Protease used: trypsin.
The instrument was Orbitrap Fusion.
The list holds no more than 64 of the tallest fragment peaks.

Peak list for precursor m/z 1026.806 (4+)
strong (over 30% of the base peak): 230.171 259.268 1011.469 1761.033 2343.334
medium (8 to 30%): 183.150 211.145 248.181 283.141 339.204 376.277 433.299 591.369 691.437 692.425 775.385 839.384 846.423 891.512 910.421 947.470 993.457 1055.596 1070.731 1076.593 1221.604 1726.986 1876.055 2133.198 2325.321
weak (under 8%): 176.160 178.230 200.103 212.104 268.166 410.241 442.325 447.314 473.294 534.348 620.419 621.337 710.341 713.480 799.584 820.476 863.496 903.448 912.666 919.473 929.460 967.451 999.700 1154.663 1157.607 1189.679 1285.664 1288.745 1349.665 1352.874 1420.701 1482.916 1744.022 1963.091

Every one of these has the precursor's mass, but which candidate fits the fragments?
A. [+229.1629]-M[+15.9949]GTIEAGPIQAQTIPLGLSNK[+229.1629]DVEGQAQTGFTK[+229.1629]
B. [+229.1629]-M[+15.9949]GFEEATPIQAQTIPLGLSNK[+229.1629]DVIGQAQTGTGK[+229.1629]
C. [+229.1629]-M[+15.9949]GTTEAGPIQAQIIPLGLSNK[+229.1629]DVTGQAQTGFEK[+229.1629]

Select B ([+229.1629]-M[+15.9949]GFEEATPIQAQTIPLGLSNK[+229.1629]DVIGQAQTGTGK[+229.1629]).

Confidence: 90%
Explained peaks: 230.171 = whole tag, 268.166 = internal PLG, 339.204 = internal PIQ, 376.277 = y1, 410.241 = internal PIQA, 433.299 = y2, 534.348 = y3, 591.369 = y4, 710.341 = b4, 775.385 = b5-CH4SO, 820.476 = y6, 839.384 = b5, 846.423 = b6-CH4SO, 891.512 = y7, 910.421 = b6, 947.470 = b7-CH4SO, 993.457 = b7-H2O, 1011.469 = b7, 1076.593 = y9, 1157.607 = b9-CH4SO, 1189.679 = y10, 1221.604 = b9, 1285.664 = b10-CH4SO, 1288.745 = y11, 1349.665 = b10, 1420.701 = b11, 1761.033 = y13, 2325.321 = y19-NH3